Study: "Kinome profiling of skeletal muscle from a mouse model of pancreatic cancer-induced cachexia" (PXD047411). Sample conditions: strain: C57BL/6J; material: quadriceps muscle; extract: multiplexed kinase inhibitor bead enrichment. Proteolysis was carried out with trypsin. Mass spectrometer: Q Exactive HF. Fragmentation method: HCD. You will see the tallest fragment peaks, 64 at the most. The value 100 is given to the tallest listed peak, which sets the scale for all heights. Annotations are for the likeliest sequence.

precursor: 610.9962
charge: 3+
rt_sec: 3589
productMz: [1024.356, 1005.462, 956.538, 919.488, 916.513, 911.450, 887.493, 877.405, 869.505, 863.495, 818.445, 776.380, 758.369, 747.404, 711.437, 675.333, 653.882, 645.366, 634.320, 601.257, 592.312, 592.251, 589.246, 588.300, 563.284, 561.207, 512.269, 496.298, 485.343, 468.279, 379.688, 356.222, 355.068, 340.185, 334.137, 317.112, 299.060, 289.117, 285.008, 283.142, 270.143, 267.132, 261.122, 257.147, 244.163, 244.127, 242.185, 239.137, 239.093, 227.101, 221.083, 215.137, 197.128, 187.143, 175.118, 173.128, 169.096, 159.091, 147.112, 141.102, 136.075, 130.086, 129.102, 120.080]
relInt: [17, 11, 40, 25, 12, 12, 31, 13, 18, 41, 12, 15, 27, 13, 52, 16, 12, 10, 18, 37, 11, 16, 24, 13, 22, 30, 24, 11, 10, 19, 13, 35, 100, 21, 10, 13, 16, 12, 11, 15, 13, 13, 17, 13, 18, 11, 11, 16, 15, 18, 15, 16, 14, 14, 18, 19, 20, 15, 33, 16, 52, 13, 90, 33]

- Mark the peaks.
  y1: 147.11
y2: 244.16
y4: 485.34
y6: 711.44
y6++: 356.22
y8: 869.51
y9: 956.54
b2: 169.10
b3: 270.14
b5: 512.27
b6: 675.33
b7: 776.38
y1-H2O: 129.10
y1-NH3: 130.09
b7-H2O: 758.37
a2: 141.10
VSG internal: 244.13
PEL internal: 340.19
PELK internal: 468.28
immonium Y: 136.08

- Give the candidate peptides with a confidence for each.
  * PATLEYTVSGTPELKPK (99%)

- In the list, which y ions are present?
  y1, y2, y4, y6, y8 and y9.